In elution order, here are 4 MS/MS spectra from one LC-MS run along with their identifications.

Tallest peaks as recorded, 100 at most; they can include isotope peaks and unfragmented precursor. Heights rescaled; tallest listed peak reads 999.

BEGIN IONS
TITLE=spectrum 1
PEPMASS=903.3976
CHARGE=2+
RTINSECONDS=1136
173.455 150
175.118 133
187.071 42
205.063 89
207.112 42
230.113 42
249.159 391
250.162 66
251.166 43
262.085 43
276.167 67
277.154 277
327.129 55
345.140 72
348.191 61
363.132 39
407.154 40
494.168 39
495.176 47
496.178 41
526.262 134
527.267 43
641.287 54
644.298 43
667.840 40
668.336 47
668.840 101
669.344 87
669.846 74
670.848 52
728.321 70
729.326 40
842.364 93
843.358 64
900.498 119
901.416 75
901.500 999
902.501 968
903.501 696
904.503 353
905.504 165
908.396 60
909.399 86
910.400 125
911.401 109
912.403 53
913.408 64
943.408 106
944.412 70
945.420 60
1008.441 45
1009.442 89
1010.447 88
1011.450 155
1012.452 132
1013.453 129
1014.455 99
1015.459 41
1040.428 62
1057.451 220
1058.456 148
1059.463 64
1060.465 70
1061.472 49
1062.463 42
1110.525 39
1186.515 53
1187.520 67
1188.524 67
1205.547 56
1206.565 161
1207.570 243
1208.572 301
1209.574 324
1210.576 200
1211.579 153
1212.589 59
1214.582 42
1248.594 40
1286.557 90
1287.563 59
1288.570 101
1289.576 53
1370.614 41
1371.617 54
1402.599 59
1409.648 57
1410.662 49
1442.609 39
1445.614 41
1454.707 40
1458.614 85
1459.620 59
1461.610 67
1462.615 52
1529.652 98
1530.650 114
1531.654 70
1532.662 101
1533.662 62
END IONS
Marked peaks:
175.118 y1
276.167 y2
526.262 y4
641.287 y5
728.321 y6
842.364 y7
943.408 y8
1057.451 y9
1286.557 y11
1458.614 y13
1529.652 y14
277.154 b2
348.191 b3
1530.650 b14
1040.428 y9-NH3
1060.465 b10-H2O
249.159 a2
327.129 int DTQ-H2O
345.140 int DTQ
407.154 int YAGD
250.162 a2 isotope
527.267 y4 isotope
729.326 y6 isotope
944.412 y8 isotope
945.420 y8 2nd isotope
1058.456 y9 isotope
1059.463 y9 2nd isotope
1061.472 b10-H2O isotope
1287.563 y11 isotope
1459.620 y13 isotope
1531.654 b14 isotope
1532.662 b14 2nd isotope
1533.662 b14 3rd isotope
ID: LYAGDTQNTNSDSYTR - very high

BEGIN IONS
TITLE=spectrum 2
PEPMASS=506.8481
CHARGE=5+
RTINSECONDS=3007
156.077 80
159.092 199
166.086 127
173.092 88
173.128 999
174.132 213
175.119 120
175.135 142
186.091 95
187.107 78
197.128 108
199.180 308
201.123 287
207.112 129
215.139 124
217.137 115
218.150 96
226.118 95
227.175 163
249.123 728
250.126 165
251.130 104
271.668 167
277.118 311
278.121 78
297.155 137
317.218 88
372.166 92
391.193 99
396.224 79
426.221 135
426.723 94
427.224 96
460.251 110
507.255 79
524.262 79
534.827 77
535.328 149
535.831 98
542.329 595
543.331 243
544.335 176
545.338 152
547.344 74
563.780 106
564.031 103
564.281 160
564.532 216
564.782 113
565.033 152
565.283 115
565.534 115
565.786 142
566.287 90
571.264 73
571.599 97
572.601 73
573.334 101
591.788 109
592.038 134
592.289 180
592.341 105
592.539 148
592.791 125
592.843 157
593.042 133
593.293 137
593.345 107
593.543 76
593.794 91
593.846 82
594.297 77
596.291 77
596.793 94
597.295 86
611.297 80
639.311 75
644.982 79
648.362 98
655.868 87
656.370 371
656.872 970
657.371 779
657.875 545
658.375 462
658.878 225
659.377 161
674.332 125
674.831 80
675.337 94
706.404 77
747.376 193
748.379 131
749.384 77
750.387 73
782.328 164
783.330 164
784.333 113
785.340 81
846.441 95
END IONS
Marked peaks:
317.218 y3
542.329 y5
271.668 y5++
426.221 y8++
277.118 b2
592.289 b9++
596.291 y11-NH3++
249.123 a2
297.155 int PQA
372.166 int AYH
396.224 int PQAV
159.092 imm. W
250.126 a2 isotope
278.121 b2 isotope
426.723 y8++ isotope
427.224 y8++ 2nd isotope
543.331 y5 isotope
544.335 y5 2nd isotope
592.791 b9++ isotope
593.293 b9++ 2nd isotope
593.794 b9++ 3rd isotope
596.793 y11-NH3++ isotope
597.295 y11-NH3++ 2nd isotope
ID: FEAYHWHVIHEIDGHDPQAVK at M+2 - high

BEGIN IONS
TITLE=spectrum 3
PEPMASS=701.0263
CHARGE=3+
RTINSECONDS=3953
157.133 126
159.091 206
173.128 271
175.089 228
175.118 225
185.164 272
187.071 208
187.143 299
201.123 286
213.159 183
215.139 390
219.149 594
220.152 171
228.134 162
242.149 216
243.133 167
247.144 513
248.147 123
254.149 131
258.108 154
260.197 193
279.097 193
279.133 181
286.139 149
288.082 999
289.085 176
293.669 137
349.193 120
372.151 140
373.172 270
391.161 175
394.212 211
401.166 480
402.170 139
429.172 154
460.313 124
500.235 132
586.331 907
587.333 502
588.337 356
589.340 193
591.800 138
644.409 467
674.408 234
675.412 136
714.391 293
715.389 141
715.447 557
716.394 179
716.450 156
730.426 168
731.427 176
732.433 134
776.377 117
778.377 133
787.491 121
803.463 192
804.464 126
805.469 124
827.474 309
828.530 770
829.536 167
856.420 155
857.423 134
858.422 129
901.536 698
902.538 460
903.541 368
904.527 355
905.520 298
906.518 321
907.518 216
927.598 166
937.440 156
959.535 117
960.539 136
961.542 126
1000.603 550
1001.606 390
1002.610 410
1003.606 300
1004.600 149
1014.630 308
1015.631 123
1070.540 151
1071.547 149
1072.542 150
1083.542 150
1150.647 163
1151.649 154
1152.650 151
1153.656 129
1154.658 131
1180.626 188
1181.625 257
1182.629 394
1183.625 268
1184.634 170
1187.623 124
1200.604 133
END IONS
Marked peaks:
175.118 y1
586.331 y6
293.669 y6++
714.391 y7
827.474 y8
1187.623 y11
286.139 b3
401.166 b4
373.172 a4
402.170 b4 isotope
587.333 y6 isotope
588.337 y6 2nd isotope
589.340 y6 3rd isotope
715.389 y7 isotope
716.394 y7 2nd isotope
ID: DGIDAAAAAGVTC[+57.0215]VIQPGGSIR at M+2 - high

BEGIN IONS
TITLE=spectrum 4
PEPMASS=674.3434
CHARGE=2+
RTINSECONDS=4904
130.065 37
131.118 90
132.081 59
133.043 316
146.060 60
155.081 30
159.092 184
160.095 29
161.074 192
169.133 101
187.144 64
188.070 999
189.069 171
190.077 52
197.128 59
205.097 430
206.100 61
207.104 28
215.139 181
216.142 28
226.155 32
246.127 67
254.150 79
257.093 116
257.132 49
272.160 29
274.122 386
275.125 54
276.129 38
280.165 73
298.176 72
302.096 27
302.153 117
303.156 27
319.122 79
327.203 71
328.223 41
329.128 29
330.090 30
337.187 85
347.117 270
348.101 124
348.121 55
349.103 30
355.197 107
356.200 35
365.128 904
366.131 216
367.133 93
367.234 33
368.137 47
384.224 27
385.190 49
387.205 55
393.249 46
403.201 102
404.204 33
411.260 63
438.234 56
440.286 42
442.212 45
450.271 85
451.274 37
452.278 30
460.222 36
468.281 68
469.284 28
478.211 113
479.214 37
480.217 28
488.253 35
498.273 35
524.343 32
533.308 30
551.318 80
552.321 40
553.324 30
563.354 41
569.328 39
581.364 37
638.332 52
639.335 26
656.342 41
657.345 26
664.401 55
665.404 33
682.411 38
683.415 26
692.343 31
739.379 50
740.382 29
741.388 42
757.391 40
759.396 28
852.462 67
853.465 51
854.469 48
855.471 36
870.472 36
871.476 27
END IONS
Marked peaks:
205.097 y1
365.128 y2
478.211 y3
692.343 y5
189.069 b2
302.153 b3
403.201 b4
460.222 b5
656.342 b7
757.391 b8
870.472 b9
347.117 y2-H2O
385.190 b4-H2O
442.212 b5-H2O
638.332 b7-H2O
739.379 b8-H2O
852.462 b9-H2O
161.074 a2
254.150 int GPV
272.160 int LTG
280.165 int PVT-H2O
298.176 int PVT
328.223 int TIL
355.197 int TGPV
387.205 int ILC[+57.0215]
411.260 int PVTI
488.253 int TILC[+57.0215]
524.343 int PVTIL
133.043 imm. C(cam)
159.092 imm. W
160.095 imm. W isotope
206.100 y1 isotope
303.156 b3 isotope
348.121 y2-H2O isotope
356.200 int TGPV isotope
366.131 y2 isotope
367.133 y2 2nd isotope
368.137 y2 3rd isotope
404.204 b4 isotope
479.214 y3 isotope
639.335 b7-H2O isotope
657.345 b7 isotope
740.382 b8-H2O isotope
853.465 b9-H2O isotope
854.469 b9-H2O 2nd isotope
855.471 b9-H2O 3rd isotope
871.476 b9 isotope
ID: GMLTGPVTILC[+57.0215]W - very high

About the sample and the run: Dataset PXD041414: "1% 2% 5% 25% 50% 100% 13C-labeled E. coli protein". Source species: Escherichia coli. E. coli grown in M9 with 12C/13C glucose mixes; TCA-acetone protein extraction, FASP trypsin digestion; UltiMate 3000 nanoLC with Orbitrap Fusion Tribrid, data-dependent acquisition. Sample conditions: material: cells; medium: M9 minimal medium with glucose; extract: TCA-acetone protein extract, FASP tryptic digest; treatment: 13C-glucose labelling; dose: 5% 13C atom abundance. The protease used was trypsin. The measurements used Orbitrap Fusion as the mass spectrometer and HCD for fragmentation.